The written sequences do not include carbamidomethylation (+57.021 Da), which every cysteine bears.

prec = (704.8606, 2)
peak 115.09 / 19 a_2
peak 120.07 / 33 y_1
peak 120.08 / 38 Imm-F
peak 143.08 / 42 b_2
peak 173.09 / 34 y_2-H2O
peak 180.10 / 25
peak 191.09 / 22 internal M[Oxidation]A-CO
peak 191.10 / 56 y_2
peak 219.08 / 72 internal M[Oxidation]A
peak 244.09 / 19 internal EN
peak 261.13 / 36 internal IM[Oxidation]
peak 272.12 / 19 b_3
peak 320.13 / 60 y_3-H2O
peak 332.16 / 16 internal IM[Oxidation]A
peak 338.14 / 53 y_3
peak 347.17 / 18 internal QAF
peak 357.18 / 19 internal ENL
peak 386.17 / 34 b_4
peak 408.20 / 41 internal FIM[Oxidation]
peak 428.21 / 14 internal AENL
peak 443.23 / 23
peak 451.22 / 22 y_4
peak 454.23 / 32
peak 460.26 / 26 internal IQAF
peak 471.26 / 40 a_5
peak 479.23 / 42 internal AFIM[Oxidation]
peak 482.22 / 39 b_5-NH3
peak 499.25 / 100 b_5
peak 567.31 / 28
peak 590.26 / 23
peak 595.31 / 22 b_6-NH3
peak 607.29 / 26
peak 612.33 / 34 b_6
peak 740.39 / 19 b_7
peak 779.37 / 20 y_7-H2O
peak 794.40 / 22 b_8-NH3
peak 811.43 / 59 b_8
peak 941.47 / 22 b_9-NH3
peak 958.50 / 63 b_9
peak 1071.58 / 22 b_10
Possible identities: {"AAENLIQAFIM[Oxidation]AT": "firm"}
Modifications: oxidation on M11 | Monoisotopic mass: 1407.7068 Da | Bond coverage: 11 of 12 | Residues the ladder does not order: none

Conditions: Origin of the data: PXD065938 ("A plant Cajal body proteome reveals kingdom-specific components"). The sample derives from Nicotiana benthamiana. Formaldehyde-fixed leaves; FANS then FAPS of CoilinA-GFP particles, ultracentrifugation; or TurboID biotin labelling with streptavidin enrichment. SDS-PAGE in-gel digestion, C18 StageTips; nanoLC-MS/MS on Exploris 480 (top20 HCD) or Q Exactive HF (top7). Sample conditions: material: leaf nuclear fractions and isolated Cajal bodies; extract: fluorescence-activated sorted nuclei and particles, crosslink reversed; method: label-free, Orbitrap Exploris 480, top20 HCD; pooled peak list. Proteins were proteolysed with trypsin. Multiply charged fragments may be listed at their singly charged m/z, since the data were charge-deconvoluted.